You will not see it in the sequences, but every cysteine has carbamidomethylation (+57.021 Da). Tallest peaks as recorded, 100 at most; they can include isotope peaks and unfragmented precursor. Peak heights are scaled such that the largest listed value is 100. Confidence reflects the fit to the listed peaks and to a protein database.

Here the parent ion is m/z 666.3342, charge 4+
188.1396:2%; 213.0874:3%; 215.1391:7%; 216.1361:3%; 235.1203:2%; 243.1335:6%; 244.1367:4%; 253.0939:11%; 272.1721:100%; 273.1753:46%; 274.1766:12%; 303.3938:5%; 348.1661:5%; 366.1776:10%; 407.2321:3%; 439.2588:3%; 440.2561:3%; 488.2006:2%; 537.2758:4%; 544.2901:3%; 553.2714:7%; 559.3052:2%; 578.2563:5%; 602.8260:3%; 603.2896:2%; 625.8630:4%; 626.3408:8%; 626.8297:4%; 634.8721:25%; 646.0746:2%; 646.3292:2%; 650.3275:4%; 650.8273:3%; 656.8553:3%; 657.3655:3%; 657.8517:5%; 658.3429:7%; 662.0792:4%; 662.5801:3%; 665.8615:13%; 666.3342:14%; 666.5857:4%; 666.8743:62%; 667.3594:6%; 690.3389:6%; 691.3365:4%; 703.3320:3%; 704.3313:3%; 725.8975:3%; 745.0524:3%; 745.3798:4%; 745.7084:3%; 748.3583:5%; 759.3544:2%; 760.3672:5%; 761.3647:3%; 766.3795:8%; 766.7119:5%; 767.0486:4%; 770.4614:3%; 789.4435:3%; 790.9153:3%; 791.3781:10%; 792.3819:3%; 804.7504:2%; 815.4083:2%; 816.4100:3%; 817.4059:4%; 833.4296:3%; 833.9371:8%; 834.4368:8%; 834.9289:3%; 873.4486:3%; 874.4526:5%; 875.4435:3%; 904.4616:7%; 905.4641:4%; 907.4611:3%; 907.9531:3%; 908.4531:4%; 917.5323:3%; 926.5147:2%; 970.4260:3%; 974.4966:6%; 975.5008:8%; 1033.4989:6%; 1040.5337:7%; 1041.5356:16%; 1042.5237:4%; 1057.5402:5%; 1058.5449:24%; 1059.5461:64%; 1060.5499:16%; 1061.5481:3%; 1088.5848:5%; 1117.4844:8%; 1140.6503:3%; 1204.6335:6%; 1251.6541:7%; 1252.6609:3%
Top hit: HDIPDLGTM[+15.9949]SEAKPHLITHGFSSR
Reliability: 0.99
Mods: oxidation on M9; Mass error: +4.0 ppm; Explained intensity: 21%; Source protein: U3 small nucleolar ribonucleoprotein protein IMP4 (IMP4, Q96G21)
Peak identities: 253.0939 = b2, 348.1661 = b3-H2O, 366.1776 = b3, 553.2714 = y5, 578.2563 = b5, 626.3408 = y11(2+), 650.3275 = precursor-CH4SO(4+), 658.3429 = b18(3+), 662.0792 = precursor-NH3(4+), 666.3342 = precursor(4+), 666.5857 = precursor(4+)+i, 690.3389 = y6, 691.3365 = y6+i, 725.8975 = y13(2+), 748.3583 = b7, 766.3795 = y21(3+), 766.7119 = y21(3+)+i, 767.0486 = y21(3+)+2i, 791.3781 = y7, 792.3819 = y7+i, 833.9371 = y15(2+), 834.4368 = y15(2+)+i, 904.4616 = y8, 905.4641 = y8+i, 907.4611 = y16(2+), 1251.6541 = y11, 1252.6609 = y11+i

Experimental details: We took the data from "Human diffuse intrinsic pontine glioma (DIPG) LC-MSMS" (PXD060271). Sample: Homo sapiens. Experimental condition: material: cells; extract: anti-Flag immunoprecipitation. Digested with trypsin. Mass spectrometer Q Exactive HF, fragmentation HCD.